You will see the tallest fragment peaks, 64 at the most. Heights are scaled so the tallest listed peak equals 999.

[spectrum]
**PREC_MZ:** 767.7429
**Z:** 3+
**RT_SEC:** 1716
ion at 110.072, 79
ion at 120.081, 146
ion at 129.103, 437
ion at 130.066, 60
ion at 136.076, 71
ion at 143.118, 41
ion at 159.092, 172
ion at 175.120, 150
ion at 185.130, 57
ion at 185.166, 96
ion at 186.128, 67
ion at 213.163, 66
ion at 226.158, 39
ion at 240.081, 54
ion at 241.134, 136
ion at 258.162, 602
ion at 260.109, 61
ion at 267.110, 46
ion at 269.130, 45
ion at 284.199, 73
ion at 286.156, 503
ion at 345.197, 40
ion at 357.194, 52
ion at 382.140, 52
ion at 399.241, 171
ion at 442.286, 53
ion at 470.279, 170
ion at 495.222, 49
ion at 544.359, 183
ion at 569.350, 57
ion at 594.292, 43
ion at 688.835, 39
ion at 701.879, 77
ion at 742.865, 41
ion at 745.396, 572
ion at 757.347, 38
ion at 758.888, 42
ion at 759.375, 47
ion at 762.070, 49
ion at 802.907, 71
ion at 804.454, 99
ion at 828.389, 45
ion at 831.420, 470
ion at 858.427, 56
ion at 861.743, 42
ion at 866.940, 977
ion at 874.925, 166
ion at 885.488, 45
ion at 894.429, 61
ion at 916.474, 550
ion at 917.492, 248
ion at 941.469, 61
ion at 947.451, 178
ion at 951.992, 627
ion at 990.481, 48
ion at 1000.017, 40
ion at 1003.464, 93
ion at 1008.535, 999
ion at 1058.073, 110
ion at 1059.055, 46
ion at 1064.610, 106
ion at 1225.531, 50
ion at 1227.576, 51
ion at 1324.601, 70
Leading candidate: WVLAVAGDSPYTRPEDLAGKR
ID confidence: 0.99
Lower-ranked matches: none
Mods: none
Monoisotopic mass: 2300.1913 Da
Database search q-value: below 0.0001
Organism: Nitratidesulfovibrio vulgaris
Observed mass: 2300.207 Da
Explained peaks: 136.076 -> imm. Y; 159.092 -> imm. W; 175.120 -> y1; 185.130 -> internal LA; 185.166 -> internal VL-CO; 213.163 -> internal VL; 258.162 -> a2; 284.199 -> internal VLA; 286.156 -> b2; 399.241 -> b3; 442.286 -> a4; 470.279 -> b4; 544.359 -> y5; 569.350 -> b5; 701.879 -> y12²⁺; 745.396 -> y13²⁺; 762.070 -> precursor-NH3³⁺; 802.907 -> y14²⁺; 831.420 -> y15²⁺; 858.427 -> y16-NH3²⁺; 866.940 -> y16²⁺; 885.488 -> y8; 916.474 -> y17²⁺; 951.992 -> y18²⁺; 1008.535 -> y19²⁺; 1058.073 -> y20²⁺

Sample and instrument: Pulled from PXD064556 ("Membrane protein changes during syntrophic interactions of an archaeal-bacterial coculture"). The study's record names Nitratidesulfovibrio vulgaris str. Hildenborough and Methanococcus maripaludis S2. Experimental condition: material: whole cells; medium: CCMA medium, anaerobic, 37 °C; time: stationary phase. The peptides come from proteins digested with trypsin. Setup: Orbitrap Exploris 480, HCD.